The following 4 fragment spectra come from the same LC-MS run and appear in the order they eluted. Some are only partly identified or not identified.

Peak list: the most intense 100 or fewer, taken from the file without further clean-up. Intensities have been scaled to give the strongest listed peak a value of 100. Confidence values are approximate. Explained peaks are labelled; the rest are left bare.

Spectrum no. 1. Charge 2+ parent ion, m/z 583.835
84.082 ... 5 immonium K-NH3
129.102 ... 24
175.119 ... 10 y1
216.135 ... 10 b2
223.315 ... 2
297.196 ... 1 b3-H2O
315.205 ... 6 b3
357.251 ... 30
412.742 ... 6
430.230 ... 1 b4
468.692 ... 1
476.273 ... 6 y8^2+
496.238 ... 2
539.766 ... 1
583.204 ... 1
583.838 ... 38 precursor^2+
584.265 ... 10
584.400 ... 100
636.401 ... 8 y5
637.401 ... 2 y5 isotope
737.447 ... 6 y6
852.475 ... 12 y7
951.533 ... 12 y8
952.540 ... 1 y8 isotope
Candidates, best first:
  SKVDTPHVKR [99%]
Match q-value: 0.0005
Source protein: Ribonuclease R (rnr, Q88DE6)
Taxon: Pseudomonas putida
Order not fixed by the main ion series: S1-K2, P6-K9

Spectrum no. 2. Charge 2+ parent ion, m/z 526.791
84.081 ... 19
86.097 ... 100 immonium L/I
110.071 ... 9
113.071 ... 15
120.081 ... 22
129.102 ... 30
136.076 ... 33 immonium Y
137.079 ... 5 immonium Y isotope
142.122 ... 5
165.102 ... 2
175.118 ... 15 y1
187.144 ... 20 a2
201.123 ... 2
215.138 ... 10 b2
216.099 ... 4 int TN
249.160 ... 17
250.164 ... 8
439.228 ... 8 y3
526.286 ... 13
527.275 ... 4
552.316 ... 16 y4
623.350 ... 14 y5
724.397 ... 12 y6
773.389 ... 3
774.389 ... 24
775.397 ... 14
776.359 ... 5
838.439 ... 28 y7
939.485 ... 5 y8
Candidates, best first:
  LTNTAIYTR [99%]
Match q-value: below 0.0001
Source protein: Nuclease SbcCD subunit C (sbcC, Q88LB1)
Taxon: Pseudomonas putida
Order not fixed by the main ion series: Y7-T8

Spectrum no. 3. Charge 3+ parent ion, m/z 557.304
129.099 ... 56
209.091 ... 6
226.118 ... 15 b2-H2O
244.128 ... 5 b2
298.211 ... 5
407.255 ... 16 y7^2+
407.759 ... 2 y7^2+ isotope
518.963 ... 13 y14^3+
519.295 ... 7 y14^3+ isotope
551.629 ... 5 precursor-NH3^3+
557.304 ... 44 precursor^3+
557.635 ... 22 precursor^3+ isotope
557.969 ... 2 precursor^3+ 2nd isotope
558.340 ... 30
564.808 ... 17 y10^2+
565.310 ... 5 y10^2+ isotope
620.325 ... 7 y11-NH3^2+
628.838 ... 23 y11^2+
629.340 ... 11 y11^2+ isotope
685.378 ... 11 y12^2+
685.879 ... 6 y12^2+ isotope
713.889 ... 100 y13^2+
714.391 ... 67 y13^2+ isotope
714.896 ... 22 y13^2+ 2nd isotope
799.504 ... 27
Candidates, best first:
  DKGLQAEDVVAVNRR [90%]
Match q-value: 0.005
Source protein: Cold-shock protein (PP_1209, Q88NJ8)
Taxon: Pseudomonas putida
Order not fixed by the main ion series: A6-D8, V9-R15

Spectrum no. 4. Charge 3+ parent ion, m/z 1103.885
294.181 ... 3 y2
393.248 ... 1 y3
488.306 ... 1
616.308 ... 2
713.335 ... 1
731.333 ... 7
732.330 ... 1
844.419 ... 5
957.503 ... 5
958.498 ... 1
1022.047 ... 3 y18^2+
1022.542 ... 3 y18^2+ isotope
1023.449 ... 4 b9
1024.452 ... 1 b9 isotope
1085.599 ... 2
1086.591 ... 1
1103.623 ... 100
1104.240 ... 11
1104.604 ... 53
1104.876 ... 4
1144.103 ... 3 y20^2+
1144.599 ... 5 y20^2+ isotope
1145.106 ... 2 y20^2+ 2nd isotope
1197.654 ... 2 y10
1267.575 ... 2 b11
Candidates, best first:
  TAGKDYQC(+57.02)VPFPGTDKSFLYNIDSLVVFK [60%]
  something else [40%]

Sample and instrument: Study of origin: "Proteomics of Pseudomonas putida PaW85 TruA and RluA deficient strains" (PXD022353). The sample was sourced from Pseudomonas putida KT2440. Sample details: strain: PaW85 (KT2440 isogenic); material: whole cells; genotype: truA deletion; medium: M9 glucose + casamino acids; time: mid-log phase. The peptides come from proteins digested with trypsin. The data come from LTQ Orbitrap XL.